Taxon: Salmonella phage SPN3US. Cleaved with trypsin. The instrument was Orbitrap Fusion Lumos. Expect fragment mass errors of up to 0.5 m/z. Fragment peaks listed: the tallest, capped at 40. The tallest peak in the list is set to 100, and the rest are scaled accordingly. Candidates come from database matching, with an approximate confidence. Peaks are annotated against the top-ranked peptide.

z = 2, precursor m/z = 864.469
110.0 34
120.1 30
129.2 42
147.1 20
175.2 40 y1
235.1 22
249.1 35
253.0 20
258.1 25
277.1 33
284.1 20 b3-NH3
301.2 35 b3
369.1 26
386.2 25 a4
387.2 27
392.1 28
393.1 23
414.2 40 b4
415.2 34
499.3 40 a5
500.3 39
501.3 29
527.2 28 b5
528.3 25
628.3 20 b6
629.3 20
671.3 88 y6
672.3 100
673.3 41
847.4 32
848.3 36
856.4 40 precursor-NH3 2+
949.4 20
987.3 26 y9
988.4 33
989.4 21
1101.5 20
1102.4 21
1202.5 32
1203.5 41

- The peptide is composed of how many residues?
  The peptide is 16 residues long.

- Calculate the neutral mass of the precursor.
  The m/z less the proton mass (1.00728), all multiplied by 2, is 1726.923 Da.

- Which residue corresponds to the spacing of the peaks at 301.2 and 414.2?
  Difference 113.0, in line with leucine or isoleucine (L/I) (residue mass 113.1).

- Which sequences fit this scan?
  KGDIITLSNDPTNLAR
P(correct): 99%
Could also be: n/a

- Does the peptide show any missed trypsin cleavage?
  Total missed: 1 (after K1).

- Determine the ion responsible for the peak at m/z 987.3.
  The peak at m/z 987.3 belongs to y9, i.e. the last 9 residues (SNDPTNLAR), charge 1+.